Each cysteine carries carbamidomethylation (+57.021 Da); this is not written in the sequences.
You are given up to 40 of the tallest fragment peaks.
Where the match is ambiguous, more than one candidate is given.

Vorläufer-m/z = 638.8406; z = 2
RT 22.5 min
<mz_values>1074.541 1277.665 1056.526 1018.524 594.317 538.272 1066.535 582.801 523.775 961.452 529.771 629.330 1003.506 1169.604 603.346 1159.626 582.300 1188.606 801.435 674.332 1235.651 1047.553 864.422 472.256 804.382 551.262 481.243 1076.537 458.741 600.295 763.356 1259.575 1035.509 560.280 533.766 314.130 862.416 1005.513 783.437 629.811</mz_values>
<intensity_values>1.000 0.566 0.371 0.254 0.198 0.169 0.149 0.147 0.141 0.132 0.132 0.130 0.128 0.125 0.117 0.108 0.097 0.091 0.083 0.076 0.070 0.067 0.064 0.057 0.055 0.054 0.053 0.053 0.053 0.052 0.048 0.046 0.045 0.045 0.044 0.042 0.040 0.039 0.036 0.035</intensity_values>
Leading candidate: LPTYKPTDSAIA
Conf.: 99%
PTMs: none
Molecular formula: C58H93N13O19
Monoisotopic mass: 1275.6711 Da
Error: -3.5 ppm
Matched intensity: 46%
Bond coverage: 7 of 11
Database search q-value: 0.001
Protein match: Transketolase (PDIGIT_LOCUS14142, A0A9W4XQW2)
Organism: Periconia digitata
Observed mass: 1275.667 Da
Order taken from the database: T3-K5, P6-D8
Annotation:
674.332  y7
1066.535  y10
533.766  y10^2
582.300  y11^2
603.346  b5
458.741  b8^2
1003.506  b9
1074.541  b10
594.317  b11^2
783.437  b7-18
1056.526  b10-18
1169.604  b11-18

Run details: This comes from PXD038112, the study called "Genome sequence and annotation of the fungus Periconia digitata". The sample was obtained from Periconia digitata. Proteolysis was carried out with trypsin. Spectra were acquired on timsTOF Pro.